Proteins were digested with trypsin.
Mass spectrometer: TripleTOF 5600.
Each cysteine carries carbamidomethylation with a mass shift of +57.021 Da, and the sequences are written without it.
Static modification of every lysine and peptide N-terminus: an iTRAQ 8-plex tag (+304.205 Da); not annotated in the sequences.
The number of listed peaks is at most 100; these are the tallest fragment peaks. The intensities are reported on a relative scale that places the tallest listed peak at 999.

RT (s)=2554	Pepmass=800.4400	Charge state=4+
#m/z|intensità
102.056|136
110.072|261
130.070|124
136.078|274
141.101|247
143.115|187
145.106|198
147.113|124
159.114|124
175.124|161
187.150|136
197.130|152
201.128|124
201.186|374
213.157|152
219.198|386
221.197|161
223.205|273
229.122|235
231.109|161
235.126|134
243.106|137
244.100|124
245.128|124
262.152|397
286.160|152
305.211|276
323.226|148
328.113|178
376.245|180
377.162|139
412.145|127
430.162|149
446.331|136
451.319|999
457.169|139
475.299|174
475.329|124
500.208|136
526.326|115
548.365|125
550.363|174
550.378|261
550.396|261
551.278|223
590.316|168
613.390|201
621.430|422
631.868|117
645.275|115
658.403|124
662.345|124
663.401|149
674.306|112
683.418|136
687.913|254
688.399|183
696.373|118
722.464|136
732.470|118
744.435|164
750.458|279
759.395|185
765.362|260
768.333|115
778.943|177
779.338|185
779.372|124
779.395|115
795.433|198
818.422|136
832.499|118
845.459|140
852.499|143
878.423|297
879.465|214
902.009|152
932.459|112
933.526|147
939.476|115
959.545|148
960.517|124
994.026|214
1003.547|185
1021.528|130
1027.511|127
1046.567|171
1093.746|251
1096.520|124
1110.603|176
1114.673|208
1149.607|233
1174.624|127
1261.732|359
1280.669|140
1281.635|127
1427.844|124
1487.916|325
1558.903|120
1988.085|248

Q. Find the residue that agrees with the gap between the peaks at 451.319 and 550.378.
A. The gap amounts to 99.059; the matching residue is valine (V) at residue mass 99.068.

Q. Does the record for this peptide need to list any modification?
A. No, there is none to report.

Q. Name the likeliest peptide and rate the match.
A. TFKEFLLSLDDSVDETEAVK (99%)

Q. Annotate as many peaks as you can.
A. imm(E) 102.056 | intact tag 305.211 | y1 451.319 | y2 550.378 | y3 621.430 | b6^2 687.913 | y4-H2O 732.470 | y4 750.458 | b11^2 959.545 | y15-H2O^2 960.517 | b4 1114.673 | b15^2 1174.624 | b5 1261.732 | b17-H2O^2 1280.669 | b7 1487.916 | b12-NH3 1988.085